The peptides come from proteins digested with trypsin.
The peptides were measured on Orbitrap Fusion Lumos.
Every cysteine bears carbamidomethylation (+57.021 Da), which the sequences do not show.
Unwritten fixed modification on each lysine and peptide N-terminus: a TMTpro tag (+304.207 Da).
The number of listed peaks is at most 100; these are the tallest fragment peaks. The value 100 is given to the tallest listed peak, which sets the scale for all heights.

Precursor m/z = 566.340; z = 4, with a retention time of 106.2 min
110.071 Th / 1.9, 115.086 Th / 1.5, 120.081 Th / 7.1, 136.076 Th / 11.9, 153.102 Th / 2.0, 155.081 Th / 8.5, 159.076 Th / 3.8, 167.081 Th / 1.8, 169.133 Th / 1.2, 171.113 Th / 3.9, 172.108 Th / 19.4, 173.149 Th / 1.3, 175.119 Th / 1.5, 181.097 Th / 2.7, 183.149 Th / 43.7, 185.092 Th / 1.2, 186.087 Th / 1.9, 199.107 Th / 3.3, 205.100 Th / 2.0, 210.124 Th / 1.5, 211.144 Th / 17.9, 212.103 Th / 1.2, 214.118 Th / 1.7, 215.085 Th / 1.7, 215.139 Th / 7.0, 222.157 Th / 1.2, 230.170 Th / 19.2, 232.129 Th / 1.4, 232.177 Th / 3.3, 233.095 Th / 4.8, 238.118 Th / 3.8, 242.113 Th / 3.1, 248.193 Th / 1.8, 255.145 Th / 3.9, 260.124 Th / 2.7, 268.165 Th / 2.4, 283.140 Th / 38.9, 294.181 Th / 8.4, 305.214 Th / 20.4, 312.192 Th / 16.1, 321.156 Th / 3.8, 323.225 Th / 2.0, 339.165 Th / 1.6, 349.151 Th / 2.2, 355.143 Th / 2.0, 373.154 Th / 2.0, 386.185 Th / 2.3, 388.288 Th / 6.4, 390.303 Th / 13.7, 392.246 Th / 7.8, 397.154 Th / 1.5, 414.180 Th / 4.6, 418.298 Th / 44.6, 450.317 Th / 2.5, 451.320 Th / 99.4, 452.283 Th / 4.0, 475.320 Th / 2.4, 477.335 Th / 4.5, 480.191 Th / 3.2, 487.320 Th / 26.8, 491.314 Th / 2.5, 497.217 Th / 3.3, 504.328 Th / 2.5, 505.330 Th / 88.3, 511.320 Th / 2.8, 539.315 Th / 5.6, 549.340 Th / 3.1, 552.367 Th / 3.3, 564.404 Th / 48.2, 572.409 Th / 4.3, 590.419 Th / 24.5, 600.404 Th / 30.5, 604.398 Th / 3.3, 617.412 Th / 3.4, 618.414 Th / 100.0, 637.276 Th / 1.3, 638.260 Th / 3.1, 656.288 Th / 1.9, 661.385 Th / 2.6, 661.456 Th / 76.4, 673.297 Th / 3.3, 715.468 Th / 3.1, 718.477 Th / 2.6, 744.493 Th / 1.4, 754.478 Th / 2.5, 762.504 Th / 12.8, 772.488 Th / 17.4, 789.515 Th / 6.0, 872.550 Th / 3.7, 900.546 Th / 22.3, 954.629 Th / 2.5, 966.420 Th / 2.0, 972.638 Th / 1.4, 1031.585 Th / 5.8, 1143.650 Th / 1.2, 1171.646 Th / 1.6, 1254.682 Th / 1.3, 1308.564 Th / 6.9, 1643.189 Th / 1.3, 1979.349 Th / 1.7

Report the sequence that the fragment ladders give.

The precursor's neutral mass is 2261.331 Da, given m/z 566.340 and charge 4+.

y ions in order from the C-terminus, measured from water plus a proton (19.018):
y1 451.320: +432.302 = K(+304.21)
y2 564.404: +113.084 = L/I
y3 661.456: +97.052 = P
y4 762.504: +101.048 = T
y6 972.638: +210.134 = a mass that would fit L/I + P
Mass difference, last y ion to MH+: 1289.70 = a stretch that the mass alone does not identify

The b ladder begins at 1.007 (a proton) and is read from the N-terminus:
b1 418.298: +417.291 = L/I with the terminal +304.21
b2 505.330: +87.032 = S
b3 618.414: +113.084 = L/I
b4 715.468: +97.054 = P
b5 772.488: +57.020 = G
b6 900.546: +128.058 = Q
b7 1031.585: +131.039 = M

Across the two ladders, b 1031.585 to the complement of y 972.638: 259.12 = a stretch that the mass alone does not identify

From these steps alone: LSLPGQM<gap 259.12><gap 210.134>TPLK. Leu and Ile weigh the same, so both are written L.

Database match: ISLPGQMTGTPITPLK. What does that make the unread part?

259.12: TGT, 259.117 by calculation
210.134: PI, 210.137 by calculation
The whole peptide comes to 2261.331 Da, against 2261.331 measured.

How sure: 99%
Explained peaks:
155.08: PG internal
159.08: TG internal
171.11: TP-CO internal
181.10: TP-H2O internal
183.15: LP-CO internal
186.09: GQ internal
199.11: TP internal
205.10: MT-CO internal
211.14: LP internal
215.09: MT-H2O internal
215.14: IT internal
233.10: MT internal
242.11: TGT-H2O internal
260.12: TGT internal
268.17: LPG internal
283.14: PGQ internal
294.18: TPI-H2O internal
305.21: tag ion
312.19: TPI internal
390.30: a1
414.18: PGQM internal
418.30: b1
451.32: y1
477.34: a2
487.32: b2-H2O
505.33: b2
564.40: y2
590.42: a3
600.40: b3-H2O
618.41: b3
661.46: y3
715.47: b4
744.49: y4-H2O
754.48: b5-H2O
762.50: y4
772.49: b5
872.55: a6
900.55: b6
954.63: y6-H2O
972.64: y6
1031.59: b7
1171.65: b9-H2O